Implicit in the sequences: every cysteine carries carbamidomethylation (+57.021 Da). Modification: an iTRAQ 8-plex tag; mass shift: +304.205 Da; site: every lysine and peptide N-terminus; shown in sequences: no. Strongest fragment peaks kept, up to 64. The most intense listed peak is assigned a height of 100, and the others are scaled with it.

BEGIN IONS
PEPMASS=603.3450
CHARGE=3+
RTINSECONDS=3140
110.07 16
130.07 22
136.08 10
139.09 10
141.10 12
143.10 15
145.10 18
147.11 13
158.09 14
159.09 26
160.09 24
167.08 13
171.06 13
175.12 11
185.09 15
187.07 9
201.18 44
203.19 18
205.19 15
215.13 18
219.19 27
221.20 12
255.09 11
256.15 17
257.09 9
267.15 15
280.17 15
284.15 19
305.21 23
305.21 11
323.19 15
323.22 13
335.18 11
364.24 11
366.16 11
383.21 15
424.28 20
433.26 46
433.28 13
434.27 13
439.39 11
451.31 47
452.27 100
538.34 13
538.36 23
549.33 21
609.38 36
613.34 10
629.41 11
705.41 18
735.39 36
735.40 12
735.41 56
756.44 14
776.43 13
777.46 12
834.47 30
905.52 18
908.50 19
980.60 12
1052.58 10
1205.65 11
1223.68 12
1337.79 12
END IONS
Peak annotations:
y1+ 451.31
y2+ 538.36
y3+ 609.38
b1+ 452.27
b2+ 549.33
b3+ 735.41
b4+ 834.47
b5+ 905.52
b6+ 1052.58
a1+ 424.28
internal PWV 383.21
imm W 159.09
whole tag 305.21
Possible peptides:
  FPWVAFFASK, very strong, 99%
Chemical formula: C77[13C]14H130N18[15N]2O18
Calculated mass: 1807.0282 Da
Mass error: -8.3 ppm
Explained intensity: 34%
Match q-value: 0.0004
From protein: Histone-lysine N-methyltransferase SETDB1 (Setdb1, O88974)
Residues: 1260-1269
Species: Mus musculus
Measured neutral mass: 1807.013 Da
Order not shown by the fragments: none

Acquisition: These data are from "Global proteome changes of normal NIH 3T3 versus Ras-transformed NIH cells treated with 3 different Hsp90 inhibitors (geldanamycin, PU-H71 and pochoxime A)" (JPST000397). Biological source: Mus musculus. The sample: material: cultured fibroblast cells; time: 24 h treatment; medium: DMEM with 10% fetal bovine serum; mixed in run: normal NIH-3T3 and Ras-transformed NIH-3T3 cells treated with vehicle (DMSO), geldanamycin, PU-H71 or pochoxime A. The proteins were cleaved with trypsin. Analysis was carried out on TripleTOF 5600.